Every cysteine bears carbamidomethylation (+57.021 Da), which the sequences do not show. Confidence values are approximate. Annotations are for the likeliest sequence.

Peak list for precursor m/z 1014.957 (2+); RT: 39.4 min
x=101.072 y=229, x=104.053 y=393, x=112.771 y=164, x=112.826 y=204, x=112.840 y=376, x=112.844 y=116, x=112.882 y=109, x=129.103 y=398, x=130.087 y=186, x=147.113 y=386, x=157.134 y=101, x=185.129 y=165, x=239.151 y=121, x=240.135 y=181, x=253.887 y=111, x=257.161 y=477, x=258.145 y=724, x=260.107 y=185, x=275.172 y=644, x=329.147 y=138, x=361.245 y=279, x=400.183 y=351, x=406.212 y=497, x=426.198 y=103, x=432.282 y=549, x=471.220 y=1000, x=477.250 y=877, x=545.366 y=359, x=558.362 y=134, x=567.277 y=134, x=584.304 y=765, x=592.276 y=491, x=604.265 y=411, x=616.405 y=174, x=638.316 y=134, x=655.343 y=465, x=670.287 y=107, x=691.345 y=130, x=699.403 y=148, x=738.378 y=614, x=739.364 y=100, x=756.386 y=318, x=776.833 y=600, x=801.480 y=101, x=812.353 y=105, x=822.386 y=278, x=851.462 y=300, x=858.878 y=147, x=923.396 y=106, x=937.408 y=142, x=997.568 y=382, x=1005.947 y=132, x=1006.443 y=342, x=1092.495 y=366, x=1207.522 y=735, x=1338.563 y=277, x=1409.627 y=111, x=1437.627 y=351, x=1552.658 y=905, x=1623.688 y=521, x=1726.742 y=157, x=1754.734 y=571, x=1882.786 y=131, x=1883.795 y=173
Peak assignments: 147.11 -> y1 +K, 275.17 -> y2 +Q, 406.21 -> y3 +M, 477.25 -> y4 +A, 592.28 -> y5 +D, 691.35 -> y6 +V, 822.39 -> y7 +M, 937.41 -> y8 +D, 185.13 -> b2 +IA, 1092.50 -> b9, 1207.52 -> b10 +D, 604.27 -> b10²⁺, 1338.56 -> b11 +M, 1437.63 -> b12 +V, 1552.66 -> b13 +D, 776.83 -> b13²⁺, 1623.69 -> b14 +A, 812.35 -> b14²⁺, 1754.73 -> b15 +M, 1882.79 -> b16 +Q, 129.10 -> y1-H2O, 130.09 -> y1-NH3, 257.16 -> y2-H2O, 258.15 -> y2-NH3, 157.13 -> a2, 1726.74 -> a15, 1005.95 -> parent-H2O²⁺, 1006.44 -> parent-NH3²⁺, 260.11 -> int MQ, 329.15 -> int AEQ, 101.07 -> immonium Q, 104.05 -> immonium M, 1883.80 -> b16 iso1
Match: IAEQSERYDDMVDAMQK
Estimated confidence: confident
Modifications: none
Molecular formula: C83H133N23O32S2
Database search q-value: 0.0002
Residues whose order the peaks leave open: I1-A2, E3-D9

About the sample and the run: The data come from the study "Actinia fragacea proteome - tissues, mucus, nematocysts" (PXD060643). The sample analysed here came from Actinia fragacea. Sample details: extract: SDT buffer protein extract, trypsin digest. Peptides were generated by digestion with trypsin. Run on Q Exactive HF, fragmented with HCD.